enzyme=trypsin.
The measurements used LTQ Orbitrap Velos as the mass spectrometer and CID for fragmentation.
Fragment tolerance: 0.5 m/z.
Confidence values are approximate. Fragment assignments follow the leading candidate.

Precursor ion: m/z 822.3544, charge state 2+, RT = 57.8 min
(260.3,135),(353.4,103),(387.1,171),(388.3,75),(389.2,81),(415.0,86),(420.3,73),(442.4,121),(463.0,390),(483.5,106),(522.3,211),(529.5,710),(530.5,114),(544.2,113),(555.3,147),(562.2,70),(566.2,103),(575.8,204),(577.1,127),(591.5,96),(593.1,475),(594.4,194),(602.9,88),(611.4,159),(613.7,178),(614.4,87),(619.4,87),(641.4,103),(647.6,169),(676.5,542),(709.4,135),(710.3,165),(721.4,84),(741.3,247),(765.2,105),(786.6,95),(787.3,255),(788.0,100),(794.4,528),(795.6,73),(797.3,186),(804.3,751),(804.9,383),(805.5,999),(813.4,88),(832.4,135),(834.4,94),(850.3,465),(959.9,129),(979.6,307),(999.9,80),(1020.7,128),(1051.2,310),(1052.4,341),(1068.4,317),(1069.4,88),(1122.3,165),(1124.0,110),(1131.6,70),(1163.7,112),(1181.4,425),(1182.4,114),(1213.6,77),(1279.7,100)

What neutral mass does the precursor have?
Subtract 1.00728 from the m/z and multiply the result by 2: 1642.694 Da.

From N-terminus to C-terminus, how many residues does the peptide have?
16 residues.

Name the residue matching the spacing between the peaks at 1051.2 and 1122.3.
Gap: 71.1 | Match: alanine (A) | Residue mass: 71.0

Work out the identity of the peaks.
{"463.0": "y4", "794.4": "y7", "1051.2": "y10", "1122.3": "y11", "522.3": "b5", "593.1": "b6", "850.3": "b9", "1068.4": "b11", "1181.4": "b12", "813.4": "p-H2O++", "795.6": "y7 iso1", "1069.4": "b11 iso1", "1182.4": "b12 iso1"}

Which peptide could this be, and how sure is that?
1. GSDDFAAGEFAINC[+57.0215]LG (99%)

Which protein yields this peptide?
Uncharacterized protein (HYQ45_001824, A0A8I3AW44), residues 344 to 359; the same sequence is also encoded elsewhere (other genes: 3).

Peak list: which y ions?
y4, y7, y10 and y11.